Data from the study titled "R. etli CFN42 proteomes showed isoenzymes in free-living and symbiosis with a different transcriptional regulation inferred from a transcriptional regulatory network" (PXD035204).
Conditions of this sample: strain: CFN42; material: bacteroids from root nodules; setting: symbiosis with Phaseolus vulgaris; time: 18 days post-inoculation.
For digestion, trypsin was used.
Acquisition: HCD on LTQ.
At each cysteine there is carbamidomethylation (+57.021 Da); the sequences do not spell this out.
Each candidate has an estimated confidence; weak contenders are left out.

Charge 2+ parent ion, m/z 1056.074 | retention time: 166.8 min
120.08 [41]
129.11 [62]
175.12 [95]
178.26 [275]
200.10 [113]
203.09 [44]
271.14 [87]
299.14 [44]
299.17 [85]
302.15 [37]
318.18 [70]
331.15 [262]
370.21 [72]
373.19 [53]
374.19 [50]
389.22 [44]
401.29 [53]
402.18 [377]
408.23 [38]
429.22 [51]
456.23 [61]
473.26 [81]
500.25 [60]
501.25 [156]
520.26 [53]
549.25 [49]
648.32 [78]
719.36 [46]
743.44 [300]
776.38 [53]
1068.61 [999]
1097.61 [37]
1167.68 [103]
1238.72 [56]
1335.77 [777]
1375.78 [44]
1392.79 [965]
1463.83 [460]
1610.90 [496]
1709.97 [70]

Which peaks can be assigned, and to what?
175.12 is y1 +R, 401.29 is y3 +II, 743.44 is y6 +NVE, 1068.61 is y9 +PLD, 1167.68 is y10 +V, 1238.72 is y11 +A, 1335.77 is y12 +P, 1392.79 is y13 +G, 1463.83 is y14 +A, 1610.90 is y15 +F, 1709.97 is y16 +V, 203.09 is b2 +MA, 331.15 is b3 +Q, 402.18 is b4 +A, 501.25 is b5 +V, 648.32 is b6 +F, 719.36 is b7 +A, 776.38 is b8 +G, 1375.78 is y13-NH3, 374.19 is a4, 473.26 is a5, 200.10 is internal AQ, 271.14 is internal AQA, 299.17 is internal QAV, 318.18 is internal AVF, 370.21 is internal AQAV, 389.22 is internal AVFA, 120.08 is F immonium

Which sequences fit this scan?
1) MAQAVFAGPAVPLDNVEIIR (very high)

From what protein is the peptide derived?
Hypothetical conserved protein (RHE_CH00285, Q2KDH8), residues 252 to 271.

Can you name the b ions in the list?
b2, b3, b4, b5, b6, b7 and b8.